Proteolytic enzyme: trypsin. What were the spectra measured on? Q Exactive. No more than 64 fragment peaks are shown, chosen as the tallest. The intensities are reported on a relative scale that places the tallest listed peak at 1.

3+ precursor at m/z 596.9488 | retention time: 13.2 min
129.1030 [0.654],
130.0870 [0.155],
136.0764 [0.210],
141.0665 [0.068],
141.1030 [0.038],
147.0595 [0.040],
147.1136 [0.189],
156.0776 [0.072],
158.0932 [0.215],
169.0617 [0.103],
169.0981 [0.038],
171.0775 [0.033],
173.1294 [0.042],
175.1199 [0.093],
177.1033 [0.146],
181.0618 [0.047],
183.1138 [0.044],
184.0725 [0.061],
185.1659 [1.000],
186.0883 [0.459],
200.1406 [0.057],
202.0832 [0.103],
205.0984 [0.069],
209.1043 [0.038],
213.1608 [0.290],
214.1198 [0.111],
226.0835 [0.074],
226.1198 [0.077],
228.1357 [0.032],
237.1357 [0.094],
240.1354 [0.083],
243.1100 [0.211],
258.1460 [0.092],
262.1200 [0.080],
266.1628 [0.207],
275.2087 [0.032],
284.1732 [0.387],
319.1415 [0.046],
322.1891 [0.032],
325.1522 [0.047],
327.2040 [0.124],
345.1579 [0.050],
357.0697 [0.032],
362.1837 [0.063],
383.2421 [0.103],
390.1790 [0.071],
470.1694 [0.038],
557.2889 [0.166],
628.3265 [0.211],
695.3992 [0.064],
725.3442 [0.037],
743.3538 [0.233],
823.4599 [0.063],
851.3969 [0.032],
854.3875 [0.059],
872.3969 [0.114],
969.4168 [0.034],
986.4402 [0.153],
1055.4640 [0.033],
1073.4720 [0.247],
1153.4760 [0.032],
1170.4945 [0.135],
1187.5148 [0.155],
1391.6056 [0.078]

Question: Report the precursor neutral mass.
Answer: Multiplying (m/z − 1.00728) by 3 gives a neutral mass of 1787.825 Da.

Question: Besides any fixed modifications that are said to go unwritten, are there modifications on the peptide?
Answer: Yes - propionamide on C13.

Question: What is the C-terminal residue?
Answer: Lysine, K.

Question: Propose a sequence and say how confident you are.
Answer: IVNAGFNSNEDAC(pam)VHK (prob. 0.90)

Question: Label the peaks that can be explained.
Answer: y1-H2O at 129.1030, y1-NH3 at 130.0870, y1 at 147.1136, internal NA-CO at 158.0932, internal GF-CO at 177.1033, internal NS-H2O at 184.0725, a2 at 185.1659, internal NA at 186.0883, internal NS at 202.0832, internal GF at 205.0984, b2 at 213.1608, internal VN at 214.1198, internal VH at 237.1357, internal NAG at 243.1100, internal FN at 262.1200, y2-H2O at 266.1628, y2 at 284.1732, internal GFN at 319.1415, b3 at 327.2040, internal AC(pam)V at 345.1579, y3 at 383.2421, internal NAGF at 390.1790, y4 at 557.2889, y5 at 628.3265, y6-H2O at 725.3442, y6 at 743.3538, y7-H2O at 854.3875, y7 at 872.3969, y8-NH3 at 969.4168, y8 at 986.4402, y9-H2O at 1055.4640, y9 at 1073.4720, y10-NH3 at 1170.4945, y10 at 1187.5148, y12 at 1391.6056